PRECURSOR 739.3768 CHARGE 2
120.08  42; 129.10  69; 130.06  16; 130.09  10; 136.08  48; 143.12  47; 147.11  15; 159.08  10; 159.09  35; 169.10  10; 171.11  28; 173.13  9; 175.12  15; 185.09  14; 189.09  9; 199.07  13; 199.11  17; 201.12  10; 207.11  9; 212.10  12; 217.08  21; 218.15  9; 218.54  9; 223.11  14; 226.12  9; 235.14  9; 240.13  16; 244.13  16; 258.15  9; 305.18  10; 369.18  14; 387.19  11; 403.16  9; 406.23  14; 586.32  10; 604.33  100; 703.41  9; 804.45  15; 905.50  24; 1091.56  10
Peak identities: {"147.11": "y1", "218.15": "y2", "305.18": "y3", "406.23": "y4", "604.33": "y6", "703.41": "y7", "804.45": "y8", "905.50": "y9", "1091.56": "y10", "171.11": "b2", "258.15": "b3", "387.19": "b4", "129.10": "y1-H2O", "130.09": "y1-NH3", "201.12": "y2-NH3", "586.32": "y6-H2O", "240.13": "b3-H2O", "369.18": "b4-H2O", "143.12": "a2", "159.08": "int. SA", "189.09": "int. TS", "199.07": "int. SE-H2O", "199.11": "int. PT", "217.08": "int. SE", "159.09": "immonium W"}
First choice: AVSEWTTVPTTSAK (confidence 99%)
Elemental formula: C65H104N16O23; Calculated mass: 1476.7460 Da; Error: -4.7 ppm; Matched intensity: 69%; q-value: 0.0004; Residues the ladder does not order: A1-V2, P9-T10

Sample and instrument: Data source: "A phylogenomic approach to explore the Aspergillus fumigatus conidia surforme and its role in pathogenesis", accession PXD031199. Digestion: trypsin. MS instrument: Q Exactive HF.